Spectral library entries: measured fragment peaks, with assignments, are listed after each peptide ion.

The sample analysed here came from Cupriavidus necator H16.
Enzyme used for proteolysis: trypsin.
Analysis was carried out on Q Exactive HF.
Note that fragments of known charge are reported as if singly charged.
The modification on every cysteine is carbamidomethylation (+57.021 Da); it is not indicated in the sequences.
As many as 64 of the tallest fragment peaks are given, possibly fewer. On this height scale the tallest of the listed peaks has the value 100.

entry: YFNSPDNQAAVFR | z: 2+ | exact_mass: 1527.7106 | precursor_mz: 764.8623
ProductMz	Relative %	Annotation
1218.583	11	y11
1104.541	8	y10
1017.516	37	y9
920.462	5	y8
805.426	18	y7
691.393	6	y6
563.329	8	y5
529.266	4
509.262	4	y9++
467.197	4
425.182	4	b3
421.257	6	y3
331.829	4
322.187	9	y2
311.140	18	b2
305.263	9
288.771	3
283.145	54	a2
262.119	9	internal-FN
202.083	8	internal-NS
185.092	4	internal-SP
175.119	19	y1
174.088	10	internal-NS-CO
160.779	4
157.062	3
147.112	4
136.076	100	immonium Y
130.087	7
129.103	8
121.539	4
120.081	38	immonium F
105.012	3
Assignment confidence: firm

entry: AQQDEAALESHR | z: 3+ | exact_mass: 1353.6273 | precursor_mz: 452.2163
ProductMz	Relative %	Annotation
1027.483	11	y9
912.452	12	y8
783.409	26	y7
712.376	51	y6
641.338	68	y5
555.203	9	b5-NH3
528.254	100	y4
510.245	12	y4-H2O
427.148	25
426.160	10	b4-NH3
399.210	76	y3
392.215	8
387.151	10	internal-DEAA
373.138	9	internal-QDE
356.112	22
355.125	26	internal-QDE-H2O
338.101	9
316.114	26	internal-DEA
312.178	23	y2
308.142	8
305.223	9
252.115	8
245.076	36	internal-DE
244.092	15	internal-QD
240.099	19
227.067	32	internal-DE-H2O
226.082	15
217.082	13	internal-ES
211.692	30
201.088	13	internal-EA
200.103	55	b2
198.087	10
185.130	9	internal-AL
183.077	76	b2-NH3
175.119	80	y1
172.108	15	a2
166.050	55
158.092	9	y1-NH3
157.133	14	internal-AL-CO
155.082	24
143.081	10	internal-AA
141.636	7
134.958	8
130.051	13
129.102	8
129.066	19
127.087	8
115.087	14	internal-AA-CO
110.072	26	immonium H
102.055	46	immonium E
101.071	38	immonium Q
Assignment confidence: firm